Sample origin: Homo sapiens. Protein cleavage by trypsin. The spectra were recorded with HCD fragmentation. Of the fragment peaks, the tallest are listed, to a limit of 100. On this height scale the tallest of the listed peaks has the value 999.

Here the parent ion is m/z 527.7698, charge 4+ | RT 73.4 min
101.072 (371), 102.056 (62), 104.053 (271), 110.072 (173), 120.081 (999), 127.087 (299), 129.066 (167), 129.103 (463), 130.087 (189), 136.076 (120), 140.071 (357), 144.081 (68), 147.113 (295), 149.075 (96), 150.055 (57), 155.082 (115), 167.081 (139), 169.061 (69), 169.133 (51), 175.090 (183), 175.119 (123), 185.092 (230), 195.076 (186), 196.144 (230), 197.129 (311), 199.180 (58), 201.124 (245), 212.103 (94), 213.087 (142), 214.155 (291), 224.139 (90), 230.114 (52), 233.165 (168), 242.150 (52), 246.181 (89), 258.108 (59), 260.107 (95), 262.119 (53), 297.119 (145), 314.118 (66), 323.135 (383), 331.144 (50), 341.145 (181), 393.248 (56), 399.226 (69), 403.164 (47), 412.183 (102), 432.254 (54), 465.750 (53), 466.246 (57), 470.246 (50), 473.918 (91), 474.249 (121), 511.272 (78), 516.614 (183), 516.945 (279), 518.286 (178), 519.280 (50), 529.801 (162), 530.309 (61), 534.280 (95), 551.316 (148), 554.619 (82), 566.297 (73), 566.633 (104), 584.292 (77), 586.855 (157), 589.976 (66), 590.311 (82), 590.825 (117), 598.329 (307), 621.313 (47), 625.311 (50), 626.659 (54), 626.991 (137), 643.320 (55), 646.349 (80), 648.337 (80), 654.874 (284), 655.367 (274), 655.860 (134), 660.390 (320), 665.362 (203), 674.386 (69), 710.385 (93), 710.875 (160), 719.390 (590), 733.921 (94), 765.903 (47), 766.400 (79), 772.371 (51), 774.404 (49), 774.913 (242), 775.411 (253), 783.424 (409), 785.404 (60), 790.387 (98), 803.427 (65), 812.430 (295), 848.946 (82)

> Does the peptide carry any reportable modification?
Yes, record cyclisation to pyroglutamate on the N-terminus.

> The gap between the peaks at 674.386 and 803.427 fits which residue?
The peaks are 129.041 apart, matching glutamate (E) with residue mass 129.043.

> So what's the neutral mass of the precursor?
2107.050 Da, obtained as 4 × (m/z − 1.00728).

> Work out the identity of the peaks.
y11++ = 719.390, y1-H2O+ = 129.103, y12++ = 783.424, b3-H2O+ = 323.135, imm Q = 101.072, y9++ = 598.329, y1+ = 147.113, y10++ = 654.874, imm M = 104.053, y12-NH3++ isotope = 775.411, y12-NH3++ = 774.913, a2+ = 185.092, y1-NH3+ = 130.087, b2-H2O+ = 195.076, b3+ = 341.145, imm H = 110.072, y8++ = 529.801, y11-NH3++ = 710.875, b2+ = 213.087, y13+++ isotope = 566.633, b4+ = 412.183, y11-H2O++ = 710.385, y14+++ isotope = 590.311, y13++ = 848.946, y13+++ = 566.297, y9+++ = 399.226, y5+ = 674.386, y14+++ = 589.976, y6+ = 803.427, imm E = 102.056, y3+ = 432.254, internal-QAM = 331.144

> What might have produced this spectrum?
(-17.03)-QTQAMQELHRVELEREK (confidence 0.99)

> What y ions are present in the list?
y1, y3, y5, y6, y8, y9, y10, y11, y12, y13 and y14.

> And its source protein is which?
GTPase IMAP family member 4 (GIMAP4, Q9NUV9), residues 236 to 252.

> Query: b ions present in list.
b2, b3 and b4.

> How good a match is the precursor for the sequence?
Against the calculated m/z of 527.7693, the error is +1.0 ppm.